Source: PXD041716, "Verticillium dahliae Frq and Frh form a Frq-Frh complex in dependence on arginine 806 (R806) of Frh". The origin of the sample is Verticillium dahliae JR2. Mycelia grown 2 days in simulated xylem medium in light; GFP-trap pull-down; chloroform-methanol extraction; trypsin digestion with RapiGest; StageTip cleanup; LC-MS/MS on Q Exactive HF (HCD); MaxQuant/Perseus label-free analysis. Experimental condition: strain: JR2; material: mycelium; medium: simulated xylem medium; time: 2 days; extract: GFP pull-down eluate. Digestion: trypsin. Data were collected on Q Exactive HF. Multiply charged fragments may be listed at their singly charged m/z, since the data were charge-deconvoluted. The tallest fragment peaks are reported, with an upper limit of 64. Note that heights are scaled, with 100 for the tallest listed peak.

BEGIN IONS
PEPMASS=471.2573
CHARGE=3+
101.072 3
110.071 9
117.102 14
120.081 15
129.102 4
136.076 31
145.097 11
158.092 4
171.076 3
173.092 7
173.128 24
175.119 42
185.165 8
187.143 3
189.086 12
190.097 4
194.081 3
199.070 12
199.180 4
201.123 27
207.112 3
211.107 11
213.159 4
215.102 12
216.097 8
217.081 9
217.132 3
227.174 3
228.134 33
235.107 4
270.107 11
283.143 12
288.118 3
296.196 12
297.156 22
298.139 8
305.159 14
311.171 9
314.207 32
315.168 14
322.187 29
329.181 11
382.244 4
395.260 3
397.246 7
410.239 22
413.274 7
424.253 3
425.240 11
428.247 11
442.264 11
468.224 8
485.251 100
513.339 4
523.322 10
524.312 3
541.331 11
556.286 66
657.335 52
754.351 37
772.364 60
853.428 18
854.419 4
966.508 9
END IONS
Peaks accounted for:
- y1 +R, 175.119
- y2 +F, 322.187
- y3 +Y, 485.251
- y4 +A, 556.286
- y5 +T, 657.335
- y6 +D, 772.364
- b2 +VQ, 228.134
- b3 +S, 315.168
- b4 +L, 428.247
- b5 +L, 541.331
- y1-NH3, 158.092
- y2-NH3, 305.159
- y3-NH3, 468.224
- y6-H2O, 754.351
- y7-H2O, 853.428
- y8-H2O, 966.508
- b2-NH3, 211.107
- b3-H2O, 297.156
- b3-NH3, 298.139
- b4-H2O, 410.239
- b5-H2O, 523.322
- b5-NH3, 524.312
- a5, 513.339
- TA-CO internal, 145.097
- TA internal, 173.092
- SL-CO internal, 173.128
- LV-CO internal, 185.165
- DT-CO internal, 189.086
- DT-H2O internal, 199.070
- LL-CO internal, 199.180
- SL internal, 201.123
- AY-CO internal, 207.112
- LV internal, 213.159
- VD internal, 215.102
- QS internal, 216.097
- DT internal, 217.081
- LL internal, 227.174
- AY internal, 235.107
- DTA-H2O internal, 270.107
- DTA internal, 288.118
- SLL-H2O internal, 296.196
- QSL-H2O internal, 311.171
- SLL internal, 314.207
- QSL internal, 329.181
- SLLV internal, 413.274
- QSLL internal, 442.264
- imm Q, 101.072
- imm F, 120.081
- imm Y, 136.076
Suggested sequence: VQSLLVDTAYFR - almost certain
PTMs: none | Calculated mass: 1410.7507 Da | Intensity explained: 91% | Bonds covered: 10 of 11 | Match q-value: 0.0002 | Order not shown by the fragments: V1-Q2